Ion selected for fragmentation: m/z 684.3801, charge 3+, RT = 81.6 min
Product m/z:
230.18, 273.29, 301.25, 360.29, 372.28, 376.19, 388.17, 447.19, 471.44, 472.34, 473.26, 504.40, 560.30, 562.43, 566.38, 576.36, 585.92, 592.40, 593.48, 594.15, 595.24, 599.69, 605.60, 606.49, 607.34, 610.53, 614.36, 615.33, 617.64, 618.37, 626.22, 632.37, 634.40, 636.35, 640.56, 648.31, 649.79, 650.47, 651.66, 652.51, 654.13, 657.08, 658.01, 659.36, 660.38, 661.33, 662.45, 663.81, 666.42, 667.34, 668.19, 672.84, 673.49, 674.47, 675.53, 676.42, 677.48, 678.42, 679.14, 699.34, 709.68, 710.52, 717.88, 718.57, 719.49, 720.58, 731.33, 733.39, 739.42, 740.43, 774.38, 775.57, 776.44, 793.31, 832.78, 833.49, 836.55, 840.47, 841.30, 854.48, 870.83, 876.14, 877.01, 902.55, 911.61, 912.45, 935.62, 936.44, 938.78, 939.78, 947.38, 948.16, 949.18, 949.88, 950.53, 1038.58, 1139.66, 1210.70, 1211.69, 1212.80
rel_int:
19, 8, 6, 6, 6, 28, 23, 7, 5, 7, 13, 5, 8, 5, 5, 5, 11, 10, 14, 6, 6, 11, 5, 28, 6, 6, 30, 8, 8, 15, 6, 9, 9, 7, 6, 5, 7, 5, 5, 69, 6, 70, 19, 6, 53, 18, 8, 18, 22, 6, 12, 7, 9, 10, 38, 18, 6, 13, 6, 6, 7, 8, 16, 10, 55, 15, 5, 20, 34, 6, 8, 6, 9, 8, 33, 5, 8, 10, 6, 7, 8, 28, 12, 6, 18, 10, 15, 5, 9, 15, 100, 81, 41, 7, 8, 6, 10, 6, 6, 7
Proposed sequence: [TMT6plex]-ASPEPEK[TMT6plex]DFSEK[TMT6plex]
Confidence in the match: 0.99
Modifications: a TMT 6/10/11-plex tag on the N-terminus, a TMT 6/10/11-plex tag on K7 and a TMT 6/10/11-plex tag on K12
Molecular formula: C83[13C]12H150N17[15N]3O29
Theoretical neutral mass: 2050.1191 Da
Error: -0.3 ppm
Share of listed intensity explained: 29%
Bond coverage: 9 of 11
Protein: MYND-type zinc finger-containing chromatin reader ZMYND8 (ZMYND8, Q9ULU4)
Position in protein: 667-678
Neutral mass: 2050.118 Da
Order taken from the database: P3-E4, P5-E6
Peaks accounted for:
| m/z | ion |
|---|---|
| 376.19 | y1 |
| 592.40 | y3 |
| 739.42 | y4 |
| 854.48 | y5 |
| 1211.69 | y6 |
| 606.49 | y6 2+ |
| 719.49 | y8 2+ |
| 832.78 | y10 2+ |
| 876.14 | y11 2+ |
| 301.25 | b1 |
| 388.17 | b2 |
| 614.36 | b4 |
| 840.47 | b6 |
| 599.69 | b7 2+ |
| 657.08 | b8 2+ |
| 774.38 | b10 2+ |
| 710.52 | y8-H2O 2+ |
| 360.29 | a2 |
| 678.42 | precursor-H2O 3+ |
| 615.33 | b4 iso1 |
| 740.43 | y4 iso1 |
| 841.30 | b6 iso1 |

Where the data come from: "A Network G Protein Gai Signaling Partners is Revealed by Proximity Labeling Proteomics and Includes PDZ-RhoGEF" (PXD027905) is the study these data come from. The sample was obtained from Homo sapiens. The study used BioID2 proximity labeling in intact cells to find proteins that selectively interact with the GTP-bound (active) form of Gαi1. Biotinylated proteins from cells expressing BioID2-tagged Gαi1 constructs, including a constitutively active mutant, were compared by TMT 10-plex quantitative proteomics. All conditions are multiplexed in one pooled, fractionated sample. Cleaved with trypsin. Spectra from Orbitrap Fusion, fragmentation method CID. Low-resolution MS/MS; allow 0.5 m/z on fragment masses.